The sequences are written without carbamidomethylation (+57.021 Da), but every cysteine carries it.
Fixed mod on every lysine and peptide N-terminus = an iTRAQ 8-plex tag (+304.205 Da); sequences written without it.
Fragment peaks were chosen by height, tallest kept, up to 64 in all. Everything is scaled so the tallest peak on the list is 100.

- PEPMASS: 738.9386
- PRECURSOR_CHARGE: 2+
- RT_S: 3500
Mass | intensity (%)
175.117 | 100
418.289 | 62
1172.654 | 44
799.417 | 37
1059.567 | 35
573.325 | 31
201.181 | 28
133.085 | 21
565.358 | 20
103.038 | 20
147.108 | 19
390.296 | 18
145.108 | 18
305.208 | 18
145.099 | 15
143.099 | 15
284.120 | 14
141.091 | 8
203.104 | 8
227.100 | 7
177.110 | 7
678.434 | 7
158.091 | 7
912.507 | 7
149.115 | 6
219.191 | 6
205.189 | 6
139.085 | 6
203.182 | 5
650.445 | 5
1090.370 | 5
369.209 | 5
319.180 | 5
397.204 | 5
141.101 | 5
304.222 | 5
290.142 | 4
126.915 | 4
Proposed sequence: IFLPEGLLDR, 0.99
Precursor mass error: -1.9 ppm | Matched intensity: 59% | Precursor neutral mass: 1475.863 Da | Order taken from the database: P4-E5, G6-L8
Peak labels: 158.091 -> y1-17 | 175.117 -> y1 | 227.100 -> internal PE | 284.120 -> internal PEG | 290.142 -> y2 | 305.208 -> intact tag | 390.296 -> a1 | 397.204 -> internal LPEG | 418.289 -> b1 | 565.358 -> b2 | 573.325 -> y5 | 650.445 -> a3 | 678.434 -> b3 | 799.417 -> y7 | 912.507 -> y8 | 1059.567 -> y9

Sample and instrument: Proteolysis was carried out with trypsin. Precursors were fragmented using HCD; instrument: Q Exactive HF.